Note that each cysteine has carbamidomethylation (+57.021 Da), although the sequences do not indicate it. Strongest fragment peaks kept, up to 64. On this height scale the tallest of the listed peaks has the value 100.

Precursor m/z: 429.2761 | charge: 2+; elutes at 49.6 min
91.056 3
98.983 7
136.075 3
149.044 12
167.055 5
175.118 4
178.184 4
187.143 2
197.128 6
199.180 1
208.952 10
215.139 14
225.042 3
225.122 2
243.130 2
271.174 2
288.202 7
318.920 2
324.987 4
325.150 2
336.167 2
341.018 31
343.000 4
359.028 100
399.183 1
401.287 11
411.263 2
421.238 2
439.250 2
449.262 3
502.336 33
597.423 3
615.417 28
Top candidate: ELLTIIR
Probability correct: 0.60
Other possibilities: ELLTILR (0.35)
The sequence fits with Ile and with Leu.
Observed mass: 856.538 Da
Annotation, taking the likeliest candidate: y1 (175.118) | a2 (215.139) | b2-H2O (225.122) | b2 (243.130) | y2-NH3 (271.174) | y2 (288.202) | y3 (401.287) | b4-H2O (439.250) | y4 (502.336) | y5 (615.417)

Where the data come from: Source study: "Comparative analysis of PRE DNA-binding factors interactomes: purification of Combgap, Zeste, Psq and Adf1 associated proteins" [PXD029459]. The sample comes from Drosophila melanogaster. Sample conditions: strain: S2 cells; material: nuclear extract; extract: immunoprecipitation eluate. Protein cleavage by trypsin. Source instrument: Orbitrap Fusion Lumos.